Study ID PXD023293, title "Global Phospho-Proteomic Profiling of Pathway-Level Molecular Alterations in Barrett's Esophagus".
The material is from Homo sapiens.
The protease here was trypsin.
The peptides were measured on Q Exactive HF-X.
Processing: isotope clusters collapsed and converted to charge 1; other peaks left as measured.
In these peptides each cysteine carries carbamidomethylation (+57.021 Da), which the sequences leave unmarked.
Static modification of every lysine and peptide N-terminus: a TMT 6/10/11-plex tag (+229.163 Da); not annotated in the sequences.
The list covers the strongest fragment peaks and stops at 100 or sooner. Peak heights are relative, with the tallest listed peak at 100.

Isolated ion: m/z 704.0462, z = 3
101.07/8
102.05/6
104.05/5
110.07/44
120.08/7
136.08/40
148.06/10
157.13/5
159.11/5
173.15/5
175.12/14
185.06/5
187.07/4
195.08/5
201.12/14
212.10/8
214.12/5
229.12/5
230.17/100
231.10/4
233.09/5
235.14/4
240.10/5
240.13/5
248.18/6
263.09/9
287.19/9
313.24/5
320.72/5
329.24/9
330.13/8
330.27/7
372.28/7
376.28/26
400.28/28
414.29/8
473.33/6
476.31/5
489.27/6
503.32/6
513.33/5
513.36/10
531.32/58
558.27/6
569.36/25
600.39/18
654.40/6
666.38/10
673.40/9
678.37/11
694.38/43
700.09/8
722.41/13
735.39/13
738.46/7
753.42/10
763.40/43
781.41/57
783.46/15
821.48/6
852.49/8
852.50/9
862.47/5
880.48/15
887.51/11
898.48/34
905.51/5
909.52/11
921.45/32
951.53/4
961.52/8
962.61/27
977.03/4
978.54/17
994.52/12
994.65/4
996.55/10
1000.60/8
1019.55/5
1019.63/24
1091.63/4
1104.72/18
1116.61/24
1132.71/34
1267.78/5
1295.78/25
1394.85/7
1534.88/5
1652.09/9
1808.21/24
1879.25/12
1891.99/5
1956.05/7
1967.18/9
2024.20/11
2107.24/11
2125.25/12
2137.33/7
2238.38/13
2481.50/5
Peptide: GLMYSVNPNKVDDLS
Probability correct: 99%
Modified residues: only the fixed ones
Theoretical neutral mass: 2109.1182 Da
Bonds covered: 10 of 14
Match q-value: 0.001
Marked peaks: 104.05 immonium M; 136.08 immonium Y; 201.12 y2-18; 230.17 tag ion; 287.19 b1; 330.13 int. VDD; 372.28 a2; 400.28 b2; 503.32 a3; 531.32 b3; 569.36 int. PNK; 666.38 a4; 694.38 b4; 753.42 a5; 763.40 b5-18; 781.41 b5; 783.46 int. PNKVD; 852.49 a6; 862.47 b6-18; 880.48 b6; 887.51 y6-18; 898.48 int. PNKVDD; 905.51 y6; 994.52 b7; 1019.55 y7; 1116.61 y8; 1891.99 b13